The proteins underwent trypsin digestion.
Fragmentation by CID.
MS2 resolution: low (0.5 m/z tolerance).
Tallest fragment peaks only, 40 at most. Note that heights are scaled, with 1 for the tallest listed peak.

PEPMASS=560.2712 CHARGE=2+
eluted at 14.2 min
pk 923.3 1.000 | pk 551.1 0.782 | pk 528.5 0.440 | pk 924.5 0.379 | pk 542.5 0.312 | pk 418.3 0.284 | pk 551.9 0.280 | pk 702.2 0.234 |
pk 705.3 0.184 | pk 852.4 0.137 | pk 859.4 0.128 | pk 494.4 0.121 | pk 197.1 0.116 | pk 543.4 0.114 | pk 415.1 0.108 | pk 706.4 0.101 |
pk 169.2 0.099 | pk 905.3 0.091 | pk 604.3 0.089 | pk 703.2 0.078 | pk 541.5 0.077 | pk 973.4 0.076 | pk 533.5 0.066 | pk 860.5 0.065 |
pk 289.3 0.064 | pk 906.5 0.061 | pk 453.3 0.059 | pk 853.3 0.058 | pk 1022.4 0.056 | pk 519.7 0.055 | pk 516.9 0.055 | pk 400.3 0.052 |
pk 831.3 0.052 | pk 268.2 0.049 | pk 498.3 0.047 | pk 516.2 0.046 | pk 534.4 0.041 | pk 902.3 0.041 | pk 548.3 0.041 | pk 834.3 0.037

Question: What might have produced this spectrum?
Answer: {"PVAM[+15.9949]TADEAAK": "99%"}

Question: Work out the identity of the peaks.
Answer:
169.2	a2
197.1	b2
268.2	b3
289.3	y3
400.3	y4-H2O
415.1	b4
418.3	y4
453.3	y9-H2O^2
498.3	b5-H2O
551.1	precursor-H2O^2
604.3	y6
702.2	b7
703.2	b7 isotope
705.3	y7
706.4	y7 isotope
831.3	b8
852.4	y8
853.3	y8 isotope
902.3	b9
923.3	y9
924.5	y9 isotope
973.4	b10
1022.4	y10